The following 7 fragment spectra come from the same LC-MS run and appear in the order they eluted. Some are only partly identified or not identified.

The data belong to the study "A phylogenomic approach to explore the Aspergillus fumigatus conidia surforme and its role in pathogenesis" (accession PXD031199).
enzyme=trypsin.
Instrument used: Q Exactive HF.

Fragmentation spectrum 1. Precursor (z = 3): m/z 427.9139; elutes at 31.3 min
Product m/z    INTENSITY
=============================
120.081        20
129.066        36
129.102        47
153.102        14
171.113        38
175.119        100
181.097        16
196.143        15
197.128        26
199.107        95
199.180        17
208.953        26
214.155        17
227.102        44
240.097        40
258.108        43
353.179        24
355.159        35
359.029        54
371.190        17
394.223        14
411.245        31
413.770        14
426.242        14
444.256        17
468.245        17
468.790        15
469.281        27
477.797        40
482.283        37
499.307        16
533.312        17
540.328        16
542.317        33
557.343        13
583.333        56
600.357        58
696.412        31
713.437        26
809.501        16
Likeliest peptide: unknown

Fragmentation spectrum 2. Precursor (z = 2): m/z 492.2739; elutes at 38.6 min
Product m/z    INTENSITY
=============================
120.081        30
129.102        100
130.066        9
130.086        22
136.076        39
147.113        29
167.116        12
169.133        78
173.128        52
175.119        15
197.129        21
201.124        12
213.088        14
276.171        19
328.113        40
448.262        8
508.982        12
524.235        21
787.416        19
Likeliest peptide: unassigned

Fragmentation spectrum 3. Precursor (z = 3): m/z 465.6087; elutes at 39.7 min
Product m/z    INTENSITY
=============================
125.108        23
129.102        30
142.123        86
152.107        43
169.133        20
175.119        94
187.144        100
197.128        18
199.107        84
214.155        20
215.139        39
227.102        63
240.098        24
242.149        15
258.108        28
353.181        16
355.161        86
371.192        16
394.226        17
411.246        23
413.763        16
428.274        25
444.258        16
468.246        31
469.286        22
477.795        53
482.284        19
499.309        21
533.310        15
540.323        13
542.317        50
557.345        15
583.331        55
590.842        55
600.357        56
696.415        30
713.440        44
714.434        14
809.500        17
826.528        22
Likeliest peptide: NLNVQVKEVVPR, outside chance
Ion assignments:
* 175.119 = y1+
* 826.528 = y7+
* 413.763 = y7++
* 477.795 = y8++
* 809.500 = y7-NH3+
* 469.286 = y8-NH3++

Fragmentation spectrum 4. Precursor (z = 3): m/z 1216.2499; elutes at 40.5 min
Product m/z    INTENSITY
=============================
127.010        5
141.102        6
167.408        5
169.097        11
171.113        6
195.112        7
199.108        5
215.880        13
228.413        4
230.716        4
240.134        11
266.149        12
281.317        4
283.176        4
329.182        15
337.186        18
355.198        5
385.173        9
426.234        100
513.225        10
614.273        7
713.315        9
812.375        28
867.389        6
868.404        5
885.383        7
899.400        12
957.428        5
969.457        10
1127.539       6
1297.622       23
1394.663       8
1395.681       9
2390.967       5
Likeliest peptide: VAIDSPGKEDDAVPTGEQTEAAAPAAKEQENTPPAAA, uncertain
Ion assignments:
* 329.182 = y4+
* 426.234 = y5+
* 171.113 = b2+
* 1297.622 = b13+
* 1394.663 = b14+
* 240.134 = internal AAP
* 266.149 = internal PPA
* 283.176 = internal PGK
* 337.186 = internal PPAA
* 355.198 = internal VPTG
* 385.173 = internal PTGE
* 614.273 = internal PTGEQT

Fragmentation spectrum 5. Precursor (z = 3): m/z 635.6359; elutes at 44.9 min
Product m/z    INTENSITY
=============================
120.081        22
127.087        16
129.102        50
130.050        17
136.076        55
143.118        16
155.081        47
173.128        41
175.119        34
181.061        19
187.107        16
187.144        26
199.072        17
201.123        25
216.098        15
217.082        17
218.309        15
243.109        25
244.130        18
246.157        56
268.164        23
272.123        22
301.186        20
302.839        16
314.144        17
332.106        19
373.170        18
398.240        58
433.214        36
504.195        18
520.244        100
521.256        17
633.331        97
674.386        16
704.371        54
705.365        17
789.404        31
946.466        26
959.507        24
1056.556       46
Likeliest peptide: none found

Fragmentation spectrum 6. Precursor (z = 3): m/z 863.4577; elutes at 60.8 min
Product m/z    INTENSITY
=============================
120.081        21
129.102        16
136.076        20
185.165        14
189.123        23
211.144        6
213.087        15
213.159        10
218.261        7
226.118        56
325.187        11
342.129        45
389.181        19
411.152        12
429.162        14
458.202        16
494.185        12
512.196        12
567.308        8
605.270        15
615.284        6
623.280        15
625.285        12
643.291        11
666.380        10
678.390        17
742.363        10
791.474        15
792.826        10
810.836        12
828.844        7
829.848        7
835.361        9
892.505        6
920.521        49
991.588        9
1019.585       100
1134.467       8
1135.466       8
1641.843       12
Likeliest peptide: unassigned

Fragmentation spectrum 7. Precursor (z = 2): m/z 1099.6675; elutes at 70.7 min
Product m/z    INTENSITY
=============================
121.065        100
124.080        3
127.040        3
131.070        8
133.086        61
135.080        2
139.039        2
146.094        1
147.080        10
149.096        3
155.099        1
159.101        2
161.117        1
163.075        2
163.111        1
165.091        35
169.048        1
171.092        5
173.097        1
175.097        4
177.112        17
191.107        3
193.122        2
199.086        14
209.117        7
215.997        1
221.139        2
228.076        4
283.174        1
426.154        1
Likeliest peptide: no confident match